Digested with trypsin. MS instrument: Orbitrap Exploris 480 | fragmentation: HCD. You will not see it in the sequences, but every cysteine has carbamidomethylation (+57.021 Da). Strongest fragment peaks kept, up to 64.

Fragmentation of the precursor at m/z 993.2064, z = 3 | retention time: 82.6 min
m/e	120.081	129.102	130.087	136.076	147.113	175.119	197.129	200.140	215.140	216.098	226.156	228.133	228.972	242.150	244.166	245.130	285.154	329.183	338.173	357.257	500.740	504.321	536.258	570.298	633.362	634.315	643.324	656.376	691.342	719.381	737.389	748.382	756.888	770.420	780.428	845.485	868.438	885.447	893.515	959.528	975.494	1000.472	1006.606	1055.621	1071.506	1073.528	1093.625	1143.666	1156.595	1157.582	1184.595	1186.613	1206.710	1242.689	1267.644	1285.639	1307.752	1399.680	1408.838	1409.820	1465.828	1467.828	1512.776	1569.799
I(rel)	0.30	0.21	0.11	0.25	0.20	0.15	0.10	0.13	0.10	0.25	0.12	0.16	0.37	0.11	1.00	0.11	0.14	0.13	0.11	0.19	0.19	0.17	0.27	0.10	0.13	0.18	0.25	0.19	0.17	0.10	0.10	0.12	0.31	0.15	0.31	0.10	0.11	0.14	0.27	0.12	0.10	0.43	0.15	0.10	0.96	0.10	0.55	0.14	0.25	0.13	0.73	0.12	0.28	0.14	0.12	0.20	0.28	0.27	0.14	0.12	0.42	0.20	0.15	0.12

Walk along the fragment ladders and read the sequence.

Converting the precursor at m/z 993.2064 (3+) to neutral mass gives 2976.597 Da.

Reading from the C-terminal end, the y series starts at water plus a proton (19.018):
y1 147.113: +128.095 = K
y2 244.166: +97.053 = P
y4 504.321: +260.155 = maybe F + L/I; order not shown
y5 633.362: +129.041 = E
y6 780.428: +147.066 = F
y7 893.515: +113.087 = L/I
y8 1006.606: +113.091 = L/I
y9 1093.625: +87.019 = S
y10 1206.710: +113.085 = L/I
y11 1307.752: +101.042 = T
y13 1465.828: +158.076 = maybe A + S, or G + T; order not shown
The gap from the last y ion to the whole peptide (MH+) is 1511.78, which corresponds to a gap, not read here

The b series goes from the N-terminus, and its starting value is a proton (1.007):
b? 656.376: +655.369 = a gap, not read here
b? 770.420: +114.044 = N
b? 885.447: +115.027 = D
b? 1000.472: +115.025 = D
b? 1071.506: +71.034 = A
b? 1184.595: +113.089 = L/I
b? 1285.639: +101.044 = T
b? 1399.680: +114.041 = N
b? 1512.776: +113.096 = L/I
b? 1569.799: +57.023 = G

From b 1569.799, y 1307.752 and the neutral mass: 101.06 = T

Putting the steps together: <655.369>NDDALTNLGTTLSLLFE<260.155>PK. This is not a full sequence. Mass does not tell L from I, so L stands for either.

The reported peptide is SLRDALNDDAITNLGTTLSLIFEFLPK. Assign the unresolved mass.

655.369 Da is SLRDAL, whose residues add up to 655.365.
260.155 Da is FL, whose residues add up to 260.152.
Peptide mass: 2976.581 Da (calculated).

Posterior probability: 0.90
Labelled peaks:
m/z 147.113: y1
m/z 244.166: y2
m/z 504.321: y4
m/z 633.362: y5
m/z 780.428: y6
m/z 893.515: y7
m/z 1006.606: y8
m/z 1093.625: y9
m/z 1206.710: y10
m/z 1307.752: y11
m/z 1465.828: y13
m/z 656.376: b6
m/z 770.420: b7
m/z 885.447: b8
m/z 1000.472: b9
m/z 500.740: b9(2+)
m/z 1071.506: b10
m/z 536.258: b10(2+)
m/z 1184.595: b11
m/z 1285.639: b12
m/z 643.324: b12(2+)
m/z 1399.680: b13
m/z 1512.776: b14
m/z 756.888: b14(2+)
m/z 1569.799: b15
m/z 129.102: y1-H2O
m/z 130.087: y1-NH3
m/z 226.156: y2-H2O
m/z 1267.644: b12-H2O
m/z 634.315: b12-H2O(2+)
m/z 691.342: b13-H2O(2+)
m/z 748.382: b14-NH3(2+)
m/z 1156.595: a11
m/z 197.129: int. IT-H2O
m/z 200.140: int. LN-CO
m/z 215.140: int. IT
m/z 216.098: int. TN
m/z 228.133: int. LN
m/z 285.154: int. NLG
m/z 329.183: int. ITN
m/z 120.081: immonium F